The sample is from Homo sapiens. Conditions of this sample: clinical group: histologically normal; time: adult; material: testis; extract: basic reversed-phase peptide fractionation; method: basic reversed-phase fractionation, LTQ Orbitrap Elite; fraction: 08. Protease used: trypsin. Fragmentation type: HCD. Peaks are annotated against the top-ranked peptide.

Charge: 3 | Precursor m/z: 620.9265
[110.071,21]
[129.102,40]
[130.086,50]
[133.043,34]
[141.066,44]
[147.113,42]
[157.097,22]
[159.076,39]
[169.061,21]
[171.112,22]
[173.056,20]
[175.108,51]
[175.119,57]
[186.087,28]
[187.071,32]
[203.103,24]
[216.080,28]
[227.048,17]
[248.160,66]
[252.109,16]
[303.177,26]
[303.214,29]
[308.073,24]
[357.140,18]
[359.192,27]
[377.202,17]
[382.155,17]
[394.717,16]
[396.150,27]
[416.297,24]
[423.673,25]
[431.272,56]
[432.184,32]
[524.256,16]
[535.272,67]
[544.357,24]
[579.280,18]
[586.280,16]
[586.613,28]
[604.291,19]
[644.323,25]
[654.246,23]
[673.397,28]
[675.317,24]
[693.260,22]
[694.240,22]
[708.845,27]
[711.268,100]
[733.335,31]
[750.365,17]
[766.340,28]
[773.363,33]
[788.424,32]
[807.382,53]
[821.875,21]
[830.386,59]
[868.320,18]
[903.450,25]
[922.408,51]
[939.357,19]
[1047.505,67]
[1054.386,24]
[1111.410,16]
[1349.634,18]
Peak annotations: {"147.11": "y1", "248.16": "y2", "377.20": "y3", "535.27": "y5", "750.37": "y7", "807.38": "y8", "922.41": "y9", "186.09": "b2", "654.25": "b6", "711.27": "b7", "939.36": "b9", "1054.39": "b10", "1111.41": "b11", "129.10": "y1-18", "130.09": "y1-17", "359.19": "y3-18", "604.29": "y6-18", "733.34": "y7-17", "169.06": "b2-17", "693.26": "b7-18", "694.24": "b7-17", "396.15": "b8-17(2+)", "110.07": "imm. H"}
Best match: ANSEHN(deam)GPMDGQSGTETK
Match confidence: 90%
Alternative assignments: AN(deam)SEHNGPMDGQSGTETK (10%)
These differ only in where the modification sits.
Mods: deamidation on N6 | Molecular formula: C72H113N23O33S | Calculated mass: 1859.7592 Da | Share of listed intensity explained: 40% | Bonds covered: 10 of 17 | Protein: Heat shock 70 kDa protein 4L (HSPA4L, O95757) | Location: 802-819 | Organism: Homo sapiens | Neutral mass: 1859.758 Da | Stretches of unproven order: A1-N2, S3-N6, P8-M9, Q12-S13, G14-T15